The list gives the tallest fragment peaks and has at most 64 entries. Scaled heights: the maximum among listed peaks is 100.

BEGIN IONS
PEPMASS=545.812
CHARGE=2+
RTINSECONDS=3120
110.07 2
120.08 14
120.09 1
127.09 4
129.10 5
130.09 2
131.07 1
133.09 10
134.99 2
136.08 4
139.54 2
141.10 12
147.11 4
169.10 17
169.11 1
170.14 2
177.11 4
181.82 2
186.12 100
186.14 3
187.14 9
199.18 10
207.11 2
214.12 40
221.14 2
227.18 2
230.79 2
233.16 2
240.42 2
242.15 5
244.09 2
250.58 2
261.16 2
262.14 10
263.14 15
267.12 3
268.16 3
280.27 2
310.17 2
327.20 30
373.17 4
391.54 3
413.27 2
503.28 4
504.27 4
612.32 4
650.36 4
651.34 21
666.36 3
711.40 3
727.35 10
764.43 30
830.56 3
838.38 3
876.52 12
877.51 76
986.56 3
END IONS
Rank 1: NVLLFLQ(+0.98)DK
Estimated confidence: 0.99
Mods: deamidation on Q7
Chemical formula: C51H83N11O15
Monoisotopic mass: 1089.6070 Da
Bond coverage: 6 of 8
Source protein: V-type proton ATPase subunit S1 (ATP6AP1, Q15904)
Protein positions: 88-96
Taxon: Homo sapiens
Stretches of unproven order: N1-V2, L6-Q7
Ions assigned:
m/z 120.08: Imm-F
m/z 129.10: y(1)-H2O
m/z 130.09: y(1)-NH3
m/z 147.11: y(1)
m/z 186.12: a(2)
m/z 199.18: internal LL-CO
m/z 214.12: b(2)
m/z 227.18: internal LL
m/z 233.16: internal LF-CO
m/z 261.16: internal LF
m/z 262.14: y(2)
m/z 310.17: b(3)-NH3
m/z 327.20: b(3)
m/z 373.17: y(3)-H2O
m/z 504.27: y(4)
m/z 651.34: y(5)
m/z 764.43: y(6)
m/z 877.51: y(7)

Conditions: The sample was obtained from Homo sapiens. Proteins were digested with trypsin. Ion dissociation was performed by HCD.